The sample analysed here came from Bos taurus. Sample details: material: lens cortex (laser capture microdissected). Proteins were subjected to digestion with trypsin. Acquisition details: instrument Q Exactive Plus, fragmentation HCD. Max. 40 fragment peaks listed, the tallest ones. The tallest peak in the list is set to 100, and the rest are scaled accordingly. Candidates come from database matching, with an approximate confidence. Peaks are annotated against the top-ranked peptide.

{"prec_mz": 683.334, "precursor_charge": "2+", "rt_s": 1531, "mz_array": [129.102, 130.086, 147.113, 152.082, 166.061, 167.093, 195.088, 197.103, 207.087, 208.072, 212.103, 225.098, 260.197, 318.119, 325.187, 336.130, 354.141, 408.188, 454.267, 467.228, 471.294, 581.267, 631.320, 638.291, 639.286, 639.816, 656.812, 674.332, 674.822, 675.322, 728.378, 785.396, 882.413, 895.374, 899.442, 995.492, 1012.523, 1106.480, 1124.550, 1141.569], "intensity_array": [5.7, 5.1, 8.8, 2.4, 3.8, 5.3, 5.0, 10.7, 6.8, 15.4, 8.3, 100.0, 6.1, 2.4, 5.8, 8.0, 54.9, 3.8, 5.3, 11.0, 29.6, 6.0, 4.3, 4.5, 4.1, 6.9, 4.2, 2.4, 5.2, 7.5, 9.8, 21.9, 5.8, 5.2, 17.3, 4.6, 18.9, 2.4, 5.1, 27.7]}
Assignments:
y1-H2O	129.10
y1-NH3	130.09
y1	147.11
a2	197.10
b2-H2O	207.09
int. PN	212.10
b2	225.10
y2	260.20
int. PNL	325.19
b3-H2O	336.13
b3	354.14
y4-NH3	454.27
b4	467.23
y4	471.29
b5	581.27
y5	631.32
b6	638.29
y11²⁺	639.82
precursor-H2O²⁺	674.33
precursor-NH3²⁺	674.82
precursor-NH3²⁺ isotope	675.32
y6	728.38
y7	785.40
y8-NH3	882.41
b8	895.37
y8	899.44
y9-NH3	995.49
y9	1012.52
b10	1106.48
y10-NH3	1124.55
y10	1141.57
Sequence: SHELNGPC[Carbamidomethyl]PNLK [99%]
Bonds covered: 10 of 11 | Measured neutral mass: 1364.653 Da | Cleavage: one end was not made by the enzyme